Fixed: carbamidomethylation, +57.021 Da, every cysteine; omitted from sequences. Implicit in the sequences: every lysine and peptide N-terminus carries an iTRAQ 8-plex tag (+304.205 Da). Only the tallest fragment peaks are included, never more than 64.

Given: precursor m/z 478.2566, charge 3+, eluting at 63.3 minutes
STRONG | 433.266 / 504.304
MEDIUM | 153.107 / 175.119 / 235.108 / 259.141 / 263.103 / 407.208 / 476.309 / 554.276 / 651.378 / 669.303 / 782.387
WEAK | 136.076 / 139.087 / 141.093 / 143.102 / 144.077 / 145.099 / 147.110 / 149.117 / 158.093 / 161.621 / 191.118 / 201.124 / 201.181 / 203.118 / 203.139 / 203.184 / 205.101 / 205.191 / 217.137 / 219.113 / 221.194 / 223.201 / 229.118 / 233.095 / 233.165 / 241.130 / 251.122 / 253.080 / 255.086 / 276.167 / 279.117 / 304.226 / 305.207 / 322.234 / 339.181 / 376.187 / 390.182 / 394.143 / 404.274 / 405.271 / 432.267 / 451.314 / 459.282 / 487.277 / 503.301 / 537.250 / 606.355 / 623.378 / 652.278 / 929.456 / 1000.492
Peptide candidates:
- QAFIDFMTR [firm, 99%]
Formula: C58[13C]7H101N16[15N]O17S
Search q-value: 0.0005
Neutral mass: 1431.748 Da
Peptide ends: one end was not made by the enzyme
Labelled peaks: 175.119 is y1 | 276.167 is y2 | 407.208 is y3 | 554.276 is y4 | 669.303 is y5 | 782.387 is y6 | 929.456 is y7 | 1000.492 is y8 | 504.304 is b2 | 651.378 is b3 | 158.093 is y1-NH3 | 259.141 is y2-NH3 | 390.182 is y3-NH3 | 537.250 is y4-NH3 | 652.278 is y5-NH3 | 487.277 is b2-NH3 | 476.309 is a2 | 623.378 is a3 | 191.118 is int. AF-CO | 201.124 is int. ID-CO | 205.101 is int. MT-CO | 219.113 is int. AF | 229.118 is int. ID | 233.095 is int. MT | 235.108 is int. DF-CO | 251.122 is int. FM-CO | 263.103 is int. DF | 279.117 is int. FM | 376.187 is int. FID | 394.143 is int. DFM

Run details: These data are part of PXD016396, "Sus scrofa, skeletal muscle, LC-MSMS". The analysed material came from Sus scrofa domesticus. Conditions of this sample: run type: fraction series; strain: Duroc x Landrace x Large White crossbred; material: longissimus dorsi skeletal muscle; multiplexed diets: control (1.31% lysine), lysine deficiency (0.83% lysine), lysine rescue, pooled reference; fraction: 12. The peptides come from proteins digested with trypsin. Peptides were fragmented with HCD and the spectra were recorded on Orbitrap Fusion.